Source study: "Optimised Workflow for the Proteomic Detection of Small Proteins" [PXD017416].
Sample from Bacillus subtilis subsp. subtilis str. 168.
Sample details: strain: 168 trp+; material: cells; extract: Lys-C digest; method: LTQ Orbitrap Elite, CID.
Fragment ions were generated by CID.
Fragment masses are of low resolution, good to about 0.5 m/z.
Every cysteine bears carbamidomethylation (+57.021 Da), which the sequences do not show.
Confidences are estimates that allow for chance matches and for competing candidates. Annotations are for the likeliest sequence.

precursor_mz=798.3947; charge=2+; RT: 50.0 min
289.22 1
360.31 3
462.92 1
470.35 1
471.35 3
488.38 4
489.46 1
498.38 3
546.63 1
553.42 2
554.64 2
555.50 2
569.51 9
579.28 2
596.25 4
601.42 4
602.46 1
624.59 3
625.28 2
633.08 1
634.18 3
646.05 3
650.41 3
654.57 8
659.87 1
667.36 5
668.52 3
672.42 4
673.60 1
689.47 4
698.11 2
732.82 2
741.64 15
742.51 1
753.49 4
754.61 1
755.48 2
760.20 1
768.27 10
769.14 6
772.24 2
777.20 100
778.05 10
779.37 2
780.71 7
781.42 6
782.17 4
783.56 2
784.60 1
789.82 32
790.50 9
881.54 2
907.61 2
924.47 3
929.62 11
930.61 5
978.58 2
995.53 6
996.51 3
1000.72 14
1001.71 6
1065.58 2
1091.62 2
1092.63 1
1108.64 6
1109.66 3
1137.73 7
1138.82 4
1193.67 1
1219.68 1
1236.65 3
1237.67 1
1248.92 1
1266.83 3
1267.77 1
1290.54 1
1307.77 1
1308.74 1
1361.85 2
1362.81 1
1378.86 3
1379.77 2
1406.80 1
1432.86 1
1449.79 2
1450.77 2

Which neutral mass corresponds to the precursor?
It is 1594.775 Da, since (m/z − 1.00728) × 2 gives that value.

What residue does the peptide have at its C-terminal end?
Lysine [K].

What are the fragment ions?
360.31 (y4), 488.38 (y5 +Q), 601.42 (y6 +I), 672.42 (y7 +A), 929.62 (y9 +EQ), 1000.72 (y10 +A), 1137.73 (y11 +H), 569.51 (y11++), 1266.83 (y12 +E), 634.18 (y12++), 741.64 (y14++ +SQ), 596.25 (b5), 667.36 (b6 +A), 924.47 (b8 +EQ), 995.53 (b9 +A), 1108.64 (b10 +I), 1236.65 (b11 +Q), 1378.86 (b13 +AA), 1449.79 (b14 +A), 471.35 (y5-NH3), 783.56 (y8-NH3), 650.41 (b6-NH3), 779.37 (b7-NH3), 978.58 (b9-NH3), 1091.62 (b10-NH3), 654.57 (b12++ or y7-H2O), 789.82 (precursor-H2O++), 489.46 (y5 M+1), 602.46 (y6 M+1), 668.52 (b6 M+1), 673.60 (y7 M+1), 784.60 (y8-NH3 M+1), 930.61 (y9 M+1), 996.51 (b9 M+1), 1001.71 (y10 M+1), 1092.63 (b10-NH3 M+1), 1109.66 (b10 M+1), 1138.82 (y11 M+1), 1237.67 (b11 M+1), 1267.77 (y12 M+1), 1379.77 (b13 M+1), 1450.77 (b14 M+1)

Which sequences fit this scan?
[Carbamyl]-ASQEHAEQAIQAAAK
Estimated confidence: 85%